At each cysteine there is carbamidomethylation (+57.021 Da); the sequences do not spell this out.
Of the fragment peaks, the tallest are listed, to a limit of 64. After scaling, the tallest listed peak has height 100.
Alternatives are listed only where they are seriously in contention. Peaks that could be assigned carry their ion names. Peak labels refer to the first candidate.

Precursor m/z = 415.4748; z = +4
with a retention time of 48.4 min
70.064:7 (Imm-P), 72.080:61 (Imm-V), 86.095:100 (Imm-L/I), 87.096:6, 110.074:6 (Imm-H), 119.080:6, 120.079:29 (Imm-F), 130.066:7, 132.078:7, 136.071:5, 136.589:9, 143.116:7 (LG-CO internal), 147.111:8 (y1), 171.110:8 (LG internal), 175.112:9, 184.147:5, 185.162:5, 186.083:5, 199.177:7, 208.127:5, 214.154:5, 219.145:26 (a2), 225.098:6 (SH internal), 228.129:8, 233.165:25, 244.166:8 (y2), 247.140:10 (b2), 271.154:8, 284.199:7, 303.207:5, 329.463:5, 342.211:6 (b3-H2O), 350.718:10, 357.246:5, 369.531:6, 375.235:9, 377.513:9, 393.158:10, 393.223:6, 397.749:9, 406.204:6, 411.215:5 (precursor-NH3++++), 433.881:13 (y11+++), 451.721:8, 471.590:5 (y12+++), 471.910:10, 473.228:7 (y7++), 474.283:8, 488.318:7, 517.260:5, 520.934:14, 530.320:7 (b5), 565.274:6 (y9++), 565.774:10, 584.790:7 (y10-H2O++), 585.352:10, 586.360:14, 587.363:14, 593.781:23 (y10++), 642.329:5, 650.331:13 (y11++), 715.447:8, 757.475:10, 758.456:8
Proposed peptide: VFLLGPSHHYYTPK
Posterior probability: 0.98
PTMs: none; Theoretical neutral mass: 1657.8617 Da; Mass error: +5.1 ppm; Share of listed intensity explained: 52%; Cleavages seen: 7 of 13; Protein: Protein MEMO1 (L484_008520, W9RJB8); Neutral mass: 1657.870 Da

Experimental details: The sample was sourced from Morus alba. Experimental condition: material: suspension culture cells; extract: total protein, phenol extraction, tryptic digest; treatment: control (unelicited); time: 72 h. The digestion used trypsin. The instrument was 6550 iFunnel Q-TOF LC/MS, and the fragmentation method was CID.